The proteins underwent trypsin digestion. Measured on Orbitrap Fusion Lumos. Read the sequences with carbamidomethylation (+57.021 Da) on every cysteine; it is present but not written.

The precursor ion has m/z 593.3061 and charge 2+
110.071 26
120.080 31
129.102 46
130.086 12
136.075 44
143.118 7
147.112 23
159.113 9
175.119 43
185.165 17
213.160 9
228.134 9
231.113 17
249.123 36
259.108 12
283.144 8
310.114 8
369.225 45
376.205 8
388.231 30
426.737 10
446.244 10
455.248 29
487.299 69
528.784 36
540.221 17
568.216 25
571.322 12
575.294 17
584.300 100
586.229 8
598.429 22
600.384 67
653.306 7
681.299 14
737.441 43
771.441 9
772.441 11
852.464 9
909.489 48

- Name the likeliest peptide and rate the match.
  EFGDHLVNVR [high]

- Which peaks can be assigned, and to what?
  Imm-H 110.071
Imm-F 120.080
y1 175.119
LV-28 internal 185.165
LV internal 213.160
a2 249.123
b2-18 259.108
GDH internal 310.114
y6^2 369.225
y3 388.231
y7^2 426.737
y8-18^2 446.244
y8^2 455.248
y4 487.299
y9^2 528.784
b5-18 568.216
precursor-18^2 584.300
b5 586.229
y5 600.384
b6-18 681.299
y6 737.441
y7 852.464
y8 909.489

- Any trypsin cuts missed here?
  There are none.

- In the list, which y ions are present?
  y1, y3, y4, y5, y6, y7, y8 and y9.

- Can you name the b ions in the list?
  b5.

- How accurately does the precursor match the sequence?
  Expected m/z 593.3042; deviation +3.2 ppm.